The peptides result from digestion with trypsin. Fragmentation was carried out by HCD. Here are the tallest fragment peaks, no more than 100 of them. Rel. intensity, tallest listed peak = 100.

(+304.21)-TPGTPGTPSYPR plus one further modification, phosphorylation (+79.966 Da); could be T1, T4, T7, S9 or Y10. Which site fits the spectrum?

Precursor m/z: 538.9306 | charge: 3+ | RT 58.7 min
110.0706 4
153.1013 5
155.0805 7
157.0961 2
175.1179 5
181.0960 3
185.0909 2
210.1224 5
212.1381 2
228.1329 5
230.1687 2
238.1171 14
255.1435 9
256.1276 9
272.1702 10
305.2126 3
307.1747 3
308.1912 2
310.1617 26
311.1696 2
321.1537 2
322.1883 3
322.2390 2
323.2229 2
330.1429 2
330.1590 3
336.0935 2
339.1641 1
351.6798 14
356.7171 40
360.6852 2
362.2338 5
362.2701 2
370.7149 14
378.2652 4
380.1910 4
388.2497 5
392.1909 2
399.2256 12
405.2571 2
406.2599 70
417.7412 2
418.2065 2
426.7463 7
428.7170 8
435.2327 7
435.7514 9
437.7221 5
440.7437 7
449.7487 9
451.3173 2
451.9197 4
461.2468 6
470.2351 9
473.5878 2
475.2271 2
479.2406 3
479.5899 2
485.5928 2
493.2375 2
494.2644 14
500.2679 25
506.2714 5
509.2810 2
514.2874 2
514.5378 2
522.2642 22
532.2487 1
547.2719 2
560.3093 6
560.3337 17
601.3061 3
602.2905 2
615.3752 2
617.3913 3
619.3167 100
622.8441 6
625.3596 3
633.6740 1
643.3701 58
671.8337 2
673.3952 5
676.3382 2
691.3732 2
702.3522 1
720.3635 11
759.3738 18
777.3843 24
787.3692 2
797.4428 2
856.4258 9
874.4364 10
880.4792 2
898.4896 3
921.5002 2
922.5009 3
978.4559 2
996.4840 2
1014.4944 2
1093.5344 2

Looking at b1 at 406.2599 and b3 at 560.3337, the match is with T4, not with T1. When tested against y6 at 720.3635, y7 at 777.3843 and y8 at 874.4364, the placement at T4 holds and the placement at T7 does not. Looking at y5++ at 310.1617, y5 at 619.3167 and y7 at 777.3843, the match is with T4, not with S9. The site is T4, and the peptide is written (+304.21)-TPGT(+79.97)PGTPSYPR.

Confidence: 0.99
Fragment assignments:
  155.0805 int PG
  157.0961 int PS-CO
  175.1179 y1
  185.0909 int PS
  238.1171 int PGT-H2O
  255.1435 y2-NH3
  256.1276 int PGT
  272.1702 y2
  305.2126 cleaved tag
  310.1617 y5++
  336.0935 int PGT(+79.97)
  351.6798 y6-H2O++
  360.6852 y6++
  378.2652 a1
  380.1910 y7-H2O++
  406.2599 b1
  418.2065 y3-NH3
  428.7170 y8-H2O++
  435.2327 y3
  437.7221 y8++
  479.2406 y9-H3PO4++
  506.2714 prec-H3PO4+++
  522.2642 y4
  560.3337 b3
  601.3061 y5-H2O
  602.2905 y5-NH3
  619.3167 y5
  643.3701 b4-H3PO4
  702.3522 y6-H2O
  720.3635 y6
  759.3738 y7-H2O
  777.3843 y7
  797.4428 b6-H3PO4
  856.4258 y8-H2O
  874.4364 y8
  898.4896 b7-H3PO4
  978.4559 b7-H2O
  1014.4944 y10-H3PO4